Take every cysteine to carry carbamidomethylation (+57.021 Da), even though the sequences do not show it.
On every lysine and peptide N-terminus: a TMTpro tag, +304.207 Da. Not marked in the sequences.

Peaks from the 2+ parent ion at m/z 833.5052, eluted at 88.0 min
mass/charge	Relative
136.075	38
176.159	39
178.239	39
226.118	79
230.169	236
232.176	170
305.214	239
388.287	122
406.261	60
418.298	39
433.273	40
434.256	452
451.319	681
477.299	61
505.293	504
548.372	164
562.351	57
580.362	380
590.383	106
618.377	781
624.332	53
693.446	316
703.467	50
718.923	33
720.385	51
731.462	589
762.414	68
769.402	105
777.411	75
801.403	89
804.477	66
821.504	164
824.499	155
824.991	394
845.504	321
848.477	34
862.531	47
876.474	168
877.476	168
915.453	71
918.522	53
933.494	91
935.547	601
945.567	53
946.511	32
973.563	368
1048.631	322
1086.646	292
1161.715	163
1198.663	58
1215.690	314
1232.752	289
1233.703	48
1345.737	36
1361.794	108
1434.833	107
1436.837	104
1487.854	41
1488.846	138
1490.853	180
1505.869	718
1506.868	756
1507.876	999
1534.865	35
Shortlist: {"EAIINQLEK": "more likely than not"}
Neutral mass: 1664.996 Da
Peaks accounted for: 305.214 = tag ion; 406.261 = a1; 434.256 = b1; 451.319 = y1; 477.299 = a2; 505.293 = b2; 562.351 = y2-H2O; 580.362 = y2; 590.383 = a3; 618.377 = b3; 693.446 = y3; 703.467 = a4; 731.462 = b4; 804.477 = y4-NH3; 821.504 = y4; 824.499 = parent-H2O++; 824.991 = parent-NH3++; 845.504 = b5; 918.522 = y5-NH3; 935.547 = y5; 945.567 = a6; 973.563 = b6; 1048.631 = y6; 1086.646 = b7; 1161.715 = y7; 1198.663 = b8-NH3; 1215.690 = b8; 1232.752 = y8

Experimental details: The biological source of the sample is Homo sapiens. The digesting enzyme was trypsin. Instrument: Orbitrap Fusion Lumos; fragmentation: HCD.